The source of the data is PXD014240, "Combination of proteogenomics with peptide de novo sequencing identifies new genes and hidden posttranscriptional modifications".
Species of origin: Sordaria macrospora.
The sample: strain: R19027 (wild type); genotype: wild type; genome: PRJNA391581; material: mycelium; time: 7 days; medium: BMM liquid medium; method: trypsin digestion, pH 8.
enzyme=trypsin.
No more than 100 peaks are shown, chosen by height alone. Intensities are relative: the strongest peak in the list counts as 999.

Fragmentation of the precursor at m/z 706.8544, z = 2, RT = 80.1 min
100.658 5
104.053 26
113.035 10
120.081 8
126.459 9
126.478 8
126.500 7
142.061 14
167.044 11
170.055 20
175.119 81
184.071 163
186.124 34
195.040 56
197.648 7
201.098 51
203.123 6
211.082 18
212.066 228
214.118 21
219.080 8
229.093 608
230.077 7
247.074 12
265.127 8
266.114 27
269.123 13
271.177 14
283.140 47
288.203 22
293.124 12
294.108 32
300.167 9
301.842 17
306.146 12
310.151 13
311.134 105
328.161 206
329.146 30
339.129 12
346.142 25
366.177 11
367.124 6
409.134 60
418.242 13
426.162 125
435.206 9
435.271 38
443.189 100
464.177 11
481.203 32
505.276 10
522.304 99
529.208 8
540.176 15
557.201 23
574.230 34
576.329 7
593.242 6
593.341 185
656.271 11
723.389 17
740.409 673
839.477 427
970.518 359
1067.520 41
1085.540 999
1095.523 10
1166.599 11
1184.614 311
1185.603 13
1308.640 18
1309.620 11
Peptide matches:
* NNVDMVFASFIR	0.99
Elemental formula: C63H97N17O18S | Calculated mass: 1411.6918 Da | Mass error: +1.7 ppm | Explained intensity: 87% | Cleavages seen: 10 of 11 | Taxon: Sordaria macrospora | Observed mass: 1411.694 Da | Stretches of unproven order: none
Annotation: 1085.540 [y9] | 740.409 [y6] | 229.093 [b2] | 839.477 [y7] | 970.518 [y8] | 1184.614 [y10] | 212.066 [b2-NH3] | 328.161 [b3] | 593.341 [y5] | 426.162 [b4-NH3] | 311.134 [b3-NH3] | 443.189 [b4] | 522.304 [y4] | 175.119 [y1] | 201.098 [a2] | 435.271 [y3] | 186.124 [int(NV-CO)] | 574.230 [b5] | 329.146 [int(NVD)] | 104.053 [Imm-M] | 346.142 [int(VDM)] | 557.201 [b5-NH3] | 288.203 [y2] | 214.118 [int(NV)] | 211.082 [b2-H2O] | 723.389 [y6-NH3] | 271.177 [y2-NH3] | 310.151 [b3-H2O] | 418.242 [y3-NH3] | 247.074 [int(DM)] | 306.146 [int(FAS)] | 656.271 [b6-NH3] | 1166.599 [y10-H2O] | 505.276 [y4-NH3] | 300.167 [a3] | 120.081 [Imm-F] | 219.080 [int(DM-CO)]